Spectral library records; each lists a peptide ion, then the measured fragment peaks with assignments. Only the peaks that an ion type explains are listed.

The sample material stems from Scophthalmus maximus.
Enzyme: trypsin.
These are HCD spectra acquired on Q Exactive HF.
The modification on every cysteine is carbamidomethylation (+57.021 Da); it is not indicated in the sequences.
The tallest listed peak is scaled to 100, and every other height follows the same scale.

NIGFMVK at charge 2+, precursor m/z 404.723
120.081 26 imm. F
129.102 24 y_1-H2O
130.086 15 y_1-NH3
147.113 28 y_1
200.139 100 a_2
205.098 7 internal GF
228.135 9 b_2
246.182 23 y_2
336.137 23 internal GFM
377.225 12 y_3
435.208 6 internal GFMV
524.287 5 y_4
581.311 68 y_5
694.390 5 y_6
Confidence: 99%

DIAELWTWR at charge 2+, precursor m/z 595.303
157.134 4 internal IA-CO
159.092 3 imm. W
173.092 5 internal AE-CO
175.119 12 y_1
185.129 3 internal IA
201.089 15 internal AE
201.123 100 a_2
229.118 37 b_2
300.155 15 b_3
314.173 5 internal IAE
361.198 6 y_2
429.197 10 b_4
462.246 15 y_3
648.325 46 y_4
761.410 38 y_5
872.442 2 y_6-H2O
890.451 30 y_6
961.489 71 y_7
Confidence: 99%

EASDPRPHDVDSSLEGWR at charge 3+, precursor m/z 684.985
110.072 11 imm. H
173.093 22 a_2
175.119 18 y_1
183.077 9 b_2-H2O
201.088 12 b_2
203.067 6 internal SD
403.143 5 b_4
409.204 12 y_7-NH3++
418.221 12 y_3
494.217 25 b_9-H2O++
503.223 7 b_9++
543.749 7 b_10-H2O++
547.260 19 y_4
601.270 8 b_11-H2O++
601.763 8 b_11-NH3++
603.301 7 internal PRPHD
610.270 5 b_11++
660.344 11 y_5
678.987 38 prec-H2O+++
679.313 39 prec-NH3+++
688.300 5 b_13-H2O++
747.379 12 y_6
817.388 12 y_7-NH3
825.903 100 y_14++
834.408 25 y_7
926.930 12 y_16++
949.443 32 y_8
1048.515 9 y_9
Confidence: 99%

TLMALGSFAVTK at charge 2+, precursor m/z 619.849
120.081 35 imm. F
129.102 11 y_1-H2O
143.118 10 internal LG-CO
147.113 7 y_1
171.113 5 internal LG
175.090 9 internal MA-CO
187.144 100 a_2
203.085 13 internal MA
215.139 60 b_2
235.108 12 internal SF
248.161 9 y_2
316.169 5 internal LMA
346.179 17 b_3
347.230 5 y_3
363.166 6 internal GSFA
399.206 6 b_4-H2O
405.213 9 internal LGSF
417.217 12 b_4
418.269 6 y_4
565.334 4 y_5
652.362 6 y_6
709.388 56 y_7
822.472 39 y_8
893.509 46 y_9
1024.550 55 y_10
1092.566 4 b_11
Confidence: 90%

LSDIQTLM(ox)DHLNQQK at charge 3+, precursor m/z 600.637
110.071 25 imm. H
129.102 34 y_1-H2O
130.086 15 y_1-NH3
147.113 33 y_1
173.128 74 a_2
183.112 11 b_2-H2O
201.123 100 b_2
229.118 12 internal DI
242.150 15 internal IQ
258.143 11 y_2-NH3
275.171 15 y_2
298.140 39 b_3-H2O
316.150 77 b_3
458.225 8 internal DIQT
515.244 10 y_8++
517.273 28 y_4
571.784 20 y_9++
590.313 12 y_10-CH4SO++
622.308 66 y_10++
630.355 16 y_5
654.343 12 y_11-CH4SO++
677.334 35 y_11-H2O++
677.828 89 y_11-NH3++
686.338 45 y_11++
710.886 16 y_12-CH4SO++
734.372 9 y_12-NH3++
742.880 38 y_12++
767.416 27 y_6
768.399 35 y_13-CH4SO++
791.392 9 y_13-H2O++
791.886 14 y_13-NH3++
800.393 52 y_13++
811.910 39 y_14-CH4SO++
834.905 15 y_14-H2O++
835.401 23 y_14-NH3++
843.909 76 y_14++
882.444 25 y_7
965.476 20 y_8-CH4SO
1029.476 30 y_8
1078.563 9 y_9-CH4SO
1142.565 18 y_9
1243.610 31 y_10
Confidence: 99%